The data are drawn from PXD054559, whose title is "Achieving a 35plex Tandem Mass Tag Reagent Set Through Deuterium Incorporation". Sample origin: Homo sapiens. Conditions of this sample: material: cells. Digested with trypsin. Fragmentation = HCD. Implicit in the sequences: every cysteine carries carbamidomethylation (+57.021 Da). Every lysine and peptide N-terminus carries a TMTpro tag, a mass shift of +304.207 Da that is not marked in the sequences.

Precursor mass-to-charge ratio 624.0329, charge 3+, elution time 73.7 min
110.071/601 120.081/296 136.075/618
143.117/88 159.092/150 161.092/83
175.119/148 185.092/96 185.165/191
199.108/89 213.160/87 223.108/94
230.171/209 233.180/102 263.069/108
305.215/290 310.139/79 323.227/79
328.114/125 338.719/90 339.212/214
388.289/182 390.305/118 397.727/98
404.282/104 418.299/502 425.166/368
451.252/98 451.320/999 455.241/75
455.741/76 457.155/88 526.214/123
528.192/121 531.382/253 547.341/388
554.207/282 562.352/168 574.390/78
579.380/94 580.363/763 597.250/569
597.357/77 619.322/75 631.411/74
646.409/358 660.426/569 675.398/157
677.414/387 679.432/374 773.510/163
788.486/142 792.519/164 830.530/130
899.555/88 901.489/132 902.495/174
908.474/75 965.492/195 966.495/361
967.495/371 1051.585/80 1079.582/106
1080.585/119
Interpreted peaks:
451.320: y1
580.363: y2
418.299: b1
679.432: y3
646.409: b3
305.215: intact tag
531.382: b2
965.492: b6
562.352: y2-H2O
792.519: y4
390.305: a1
908.474: b5
Likeliest peptide: LLDM[+15.9949]DGIIVEK (99%)
Modifications: oxidation on M4
Precursor mass error: -0.5 ppm
Protein match: Eukaryotic translation initiation factor 3 subunit A (EIF3A, Q14152)
Taxon: Homo sapiens
Measured neutral mass: 1869.077 Da
Stretches of unproven order: M4-D5